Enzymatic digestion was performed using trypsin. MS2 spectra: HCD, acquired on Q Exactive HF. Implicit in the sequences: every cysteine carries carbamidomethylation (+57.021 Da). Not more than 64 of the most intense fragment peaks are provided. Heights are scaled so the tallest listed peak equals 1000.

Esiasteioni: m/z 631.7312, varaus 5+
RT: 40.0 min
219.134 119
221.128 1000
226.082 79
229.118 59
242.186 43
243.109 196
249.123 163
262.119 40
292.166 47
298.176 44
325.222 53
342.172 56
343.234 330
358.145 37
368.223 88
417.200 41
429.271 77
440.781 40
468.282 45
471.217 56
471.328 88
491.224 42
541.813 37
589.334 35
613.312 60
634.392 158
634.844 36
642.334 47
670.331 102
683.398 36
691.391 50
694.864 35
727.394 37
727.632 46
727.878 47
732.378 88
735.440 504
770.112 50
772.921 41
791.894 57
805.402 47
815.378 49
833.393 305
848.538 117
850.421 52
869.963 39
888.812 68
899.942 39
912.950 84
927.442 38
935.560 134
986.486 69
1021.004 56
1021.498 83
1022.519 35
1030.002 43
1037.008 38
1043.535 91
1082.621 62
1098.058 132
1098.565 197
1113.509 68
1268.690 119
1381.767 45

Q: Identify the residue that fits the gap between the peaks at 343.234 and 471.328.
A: The match is lysine (K): gap 128.094, residue mass 128.095.

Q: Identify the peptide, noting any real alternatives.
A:
- TFNQVEIKPEMVGHYLGEFSITYKPVK	0.99

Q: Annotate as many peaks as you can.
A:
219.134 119 [?]
221.128 1000 [a2]
226.082 79 [?]
229.118 59 [internal VE]
242.186 43 [internal IK]
243.109 196 [internal NQ]
249.123 163 [b2]
262.119 40 [internal FN]
292.166 47 [internal YK]
298.176 44 [?]
325.222 53 [y3-H2O]
342.172 56 [?]
343.234 330 [y3]
358.145 37 [internal PEM]
368.223 88 [y6++]
417.200 41 [?]
429.271 77 [?]
440.781 40 [?]
468.282 45 [y8++]
471.217 56 [internal NQVE]
471.328 88 [y4]
491.224 42 [b4]
541.813 37 [y9++]
589.334 35 [?]
613.312 60 [?]
634.392 158 [y5]
634.844 36 [y11++]
642.334 47 [?]
670.331 102 [?]
683.398 36 [?]
691.391 50 [y12++]
694.864 35 [?]
727.394 37 [?]
727.632 46 [?]
727.878 47 [?]
732.378 88 [y19+++]
735.440 504 [y6]
770.112 50 [?]
772.921 41 [y13++]
791.894 57 [?]
805.402 47 [?]
815.378 49 [?]
833.393 305 [?]
848.538 117 [?]
850.421 52 [?]
869.963 39 [y15++]
888.812 68 [y23+++]
899.942 39 [?]
912.950 84 [?]
927.442 38 [?]
935.560 134 [y8]
986.486 69 [?]
1021.004 56 [?]
1021.498 83 [?]
1022.519 35 [?]
1030.002 43 [?]
1037.008 38 [b18++]
1043.535 91 [?]
1082.621 62 [y9]
1098.058 132 [y19++]
1098.565 197 [y19++ iso1]
1113.509 68 [?]
1268.690 119 [y11]
1381.767 45 [y12]

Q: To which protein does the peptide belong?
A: 40S ribosomal protein S15 (pdam_00010387, A0A3M6UR16, Pocillopora damicornis), residues 101 to 127.

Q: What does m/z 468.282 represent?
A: Ion: y8++. m/z: 468.282. Corresponds to the last 8 residues (SITYKPVK), charge 2+.